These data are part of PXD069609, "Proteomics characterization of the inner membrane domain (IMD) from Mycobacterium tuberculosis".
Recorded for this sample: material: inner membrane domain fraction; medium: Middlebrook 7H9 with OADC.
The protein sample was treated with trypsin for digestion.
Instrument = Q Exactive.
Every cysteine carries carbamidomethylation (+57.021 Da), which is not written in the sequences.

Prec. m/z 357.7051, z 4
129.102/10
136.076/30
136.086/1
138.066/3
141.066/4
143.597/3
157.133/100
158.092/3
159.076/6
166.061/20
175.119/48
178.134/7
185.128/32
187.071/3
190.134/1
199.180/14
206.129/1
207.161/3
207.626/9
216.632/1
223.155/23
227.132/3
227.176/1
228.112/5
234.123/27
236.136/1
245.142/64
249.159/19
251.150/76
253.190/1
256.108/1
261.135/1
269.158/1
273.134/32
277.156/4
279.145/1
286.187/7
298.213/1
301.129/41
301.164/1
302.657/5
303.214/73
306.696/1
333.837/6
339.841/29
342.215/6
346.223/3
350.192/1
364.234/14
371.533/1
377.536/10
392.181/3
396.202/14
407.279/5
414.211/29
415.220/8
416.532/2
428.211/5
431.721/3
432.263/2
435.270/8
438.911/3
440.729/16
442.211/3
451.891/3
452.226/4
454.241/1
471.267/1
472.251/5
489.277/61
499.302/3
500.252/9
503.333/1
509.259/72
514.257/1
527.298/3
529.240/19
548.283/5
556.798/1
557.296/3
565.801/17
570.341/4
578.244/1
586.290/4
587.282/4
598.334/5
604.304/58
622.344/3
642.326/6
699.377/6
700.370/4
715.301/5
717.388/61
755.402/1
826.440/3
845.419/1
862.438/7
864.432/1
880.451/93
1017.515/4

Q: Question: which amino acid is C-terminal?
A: Arginine (R)

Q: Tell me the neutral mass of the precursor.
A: The neutral mass is 1426.791 Da, from (m/z − 1.00728) × 4.

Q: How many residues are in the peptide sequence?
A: 12 amino acid residues.

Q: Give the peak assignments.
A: y1 +R 175.12, y2 +K 303.21, y3²⁺ +E 216.63, y4 +G 489.28, y4²⁺ 245.14, y5 +D 604.30, y5²⁺ 302.66, y6 +L 717.39, y7 +Y 880.45, y7²⁺ 440.73, y8 +H 1017.52, y8²⁺ 509.26, y8³⁺ 339.84, y9²⁺ +L 565.80, y9³⁺ 377.54, y10²⁺ +L 622.34, y11³⁺ +A 438.91, b2 +IA 185.13, b3 +L 298.21, y1-NH3 158.09, y2-NH3 286.19, y2-NH3²⁺ 143.60, y3-H2O²⁺ 207.63, y4-H2O 471.27, y4-NH3 472.25, y4-H2O²⁺ 236.14, y5-H2O 586.29, y5-NH3 587.28, y6-H2O 699.38, y6-H2O²⁺ 350.19, y7-H2O 862.44, y7-H2O²⁺ 431.72, y8-H2O²⁺ 500.25, y9-H2O²⁺ 556.80, a2 157.13, int(GE-CO) 159.08, int(GE) 187.07, int(LL-CO) 199.18, int(LH-CO) 223.16, int(LL) 227.18, int(YL-CO) 249.16, int(LH) 251.15, int(HY-CO) 273.13, int(YL) 277.16, int(HY) 301.13, int(LLH) 364.23, int(YLD) 392.18, int(LHY) 414.21, int(ALLH) 435.27, int(LLHY) 527.30, int(HYLD) 529.24, immonium Y 136.08, int(LHY) isotope 415.22, y6-H2O isotope 700.37

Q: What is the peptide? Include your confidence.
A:
- IALLHYLDGEKR 99%